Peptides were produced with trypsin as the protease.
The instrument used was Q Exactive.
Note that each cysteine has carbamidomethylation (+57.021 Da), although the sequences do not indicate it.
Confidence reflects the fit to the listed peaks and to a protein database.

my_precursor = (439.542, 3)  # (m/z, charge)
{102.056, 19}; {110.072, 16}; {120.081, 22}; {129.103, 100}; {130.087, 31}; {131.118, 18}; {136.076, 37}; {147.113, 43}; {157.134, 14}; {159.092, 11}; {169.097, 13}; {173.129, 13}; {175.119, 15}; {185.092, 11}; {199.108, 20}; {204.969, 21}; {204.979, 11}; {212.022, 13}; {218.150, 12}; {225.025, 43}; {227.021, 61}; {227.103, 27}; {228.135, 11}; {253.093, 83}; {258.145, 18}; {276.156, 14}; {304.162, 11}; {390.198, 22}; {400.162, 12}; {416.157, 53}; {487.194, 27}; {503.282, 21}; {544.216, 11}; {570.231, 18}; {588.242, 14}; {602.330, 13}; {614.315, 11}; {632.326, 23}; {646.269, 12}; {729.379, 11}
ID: DHYATPEINEK
Conf.: 99%
PTMs: none
Intensity explained: 65%
Peaks accounted for: 129.103 = y1-H2O; 253.093 = b2; 416.157 = b3; 147.113 = y1; 136.076 = imm. Y; 130.087 = y1-NH3; 487.194 = b4; 227.103 = PE internal; 632.326 = y5; 390.198 = y3; 503.282 = y4; 199.108 = TP internal; 102.056 = imm. E; 570.231 = b5-H2O; 258.145 = y2-H2O; 110.072 = imm. H; 276.156 = y2; 588.242 = b5; 729.379 = y6; 614.315 = y5-H2O; 228.135 = IN internal